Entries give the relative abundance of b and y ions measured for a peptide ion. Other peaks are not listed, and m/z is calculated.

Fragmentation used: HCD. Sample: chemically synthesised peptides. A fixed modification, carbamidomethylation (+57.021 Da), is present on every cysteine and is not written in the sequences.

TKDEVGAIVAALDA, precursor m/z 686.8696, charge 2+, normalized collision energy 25
205.08	669	y2+
230.15	80	b2+
318.17	370	y3+
345.18	20	b3+
389.20	170	y4+
407.72	50	b8++
457.25	230	b9++
460.24	260	y5+
474.22	70	b4+
492.77	579	b10++
528.29	659	b11++
559.31	220	y6+
573.29	290	b5+
584.83	190	b12++
630.31	40	b6+
642.35	440	b13++
672.39	100	y7+
701.35	310	b7+
743.43	20	y8+
800.45	70	y9+
814.43	539	b8+
899.52	10	y10+
913.50	569	b9+
984.54	470	b10+
1055.57	999	b11+
1168.66	340	b12+

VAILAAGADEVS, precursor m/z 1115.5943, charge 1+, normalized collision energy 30
171.11	230	b2+
284.20	999	b3+
397.28	370	b4+
468.32	649	b5+
539.36	420	b6+
596.38	410	b7+
648.28	130	y7+
667.41	240	b8+
782.44	260	b9+
911.48	280	b10+

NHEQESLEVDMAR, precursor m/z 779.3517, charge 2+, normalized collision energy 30
175.12	110	y1+
246.16	50	y2+
252.11	999	b2+
363.15	100	b6++
377.20	340	y3+
381.15	380	b3+
492.22	80	y4+
509.21	100	b4+
591.29	150	y5+
638.25	120	b5+
720.33	160	y6+
722.33	460	y12++
725.28	30	b6+
833.42	130	y7+
838.37	30	b7+
920.45	350	y8+
967.41	50	b8+
1049.49	350	y9+
1066.48	30	b9+
1177.55	579	y10+
1181.51	40	b10+
1306.59	679	y11+

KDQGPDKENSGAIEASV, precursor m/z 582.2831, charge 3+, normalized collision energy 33
118.09	709	y1+
205.12	999	y2+
244.13	180	b2+
276.16	60	y3+
372.19	120	b3+
429.21	60	b4+
506.74	40	b9++
526.26	20	b5+
550.25	40	b10++
578.77	70	b11++
614.28	689	b12++
641.29	210	b6+
670.83	490	b13++
735.35	480	b14++
769.38	40	b7+
770.87	240	b15++
814.38	60	b16++
898.43	40	b8+
1012.47	40	b9+
1099.50	40	b10+
1227.56	50	b12+

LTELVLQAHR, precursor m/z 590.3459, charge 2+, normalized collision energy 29
175.12	180	y1+
215.14	320	b2+
312.18	110	y2+
344.18	380	b3+
362.22	20	y6++
383.21	220	y3+
418.76	80	y7++
457.27	230	b4+
483.28	190	y8++
511.27	380	y4+
533.80	220	y9++
556.33	80	b5+
624.36	999	y5+
723.43	739	y6+
836.51	440	y7+
965.55	490	y8+

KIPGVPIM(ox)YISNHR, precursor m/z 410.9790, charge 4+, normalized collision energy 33
156.59	30	y2++
175.12	310	y1+
213.61	20	y3++
242.19	90	b2+
257.13	70	y4++
296.69	20	b6++
312.18	120	y2+
313.67	50	y5++
339.24	40	b3+
382.86	120	y9+++
395.20	60	y6++
396.26	509	b4+
426.22	170	y3+
468.72	130	y7++
495.33	280	b5+
513.25	999	y4+
525.26	70	y8++
573.79	130	y9++
592.38	20	b6+
608.34	140	b11++
626.34	460	y5+
789.40	450	y6+
936.44	150	y7+
1049.52	10	y8+

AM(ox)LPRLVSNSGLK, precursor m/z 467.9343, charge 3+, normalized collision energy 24
147.11	30	y1+
219.08	190	b2+
293.16	10	b5++
332.16	40	b3+
349.70	30	b6++
399.24	20	b7++
487.29	20	y9++
535.82	519	y10++
592.36	999	y11++
605.33	100	y6+
665.88	170	y12++
698.40	20	b6+
704.39	10	y7+

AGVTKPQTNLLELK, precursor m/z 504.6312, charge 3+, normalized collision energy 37
129.07	390	b2+
147.11	440	y1+
228.13	140	b3+
260.20	679	y2+
329.18	140	b4+
389.24	200	y3+
457.28	10	b5+
479.78	10	y8++
502.32	300	y4+
528.31	659	y9++
592.36	190	y10++
615.41	140	y5+
642.88	80	y11++
682.39	60	b7+
683.39	20	b13++
692.41	20	y12++
720.92	80	y13++
729.45	130	y6+
783.44	40	b8+
830.50	250	y7+
897.48	40	b9+
958.56	110	y8+
1010.56	20	b10+
1055.61	999	y9+
1183.70	40	y10+
1284.75	20	y11+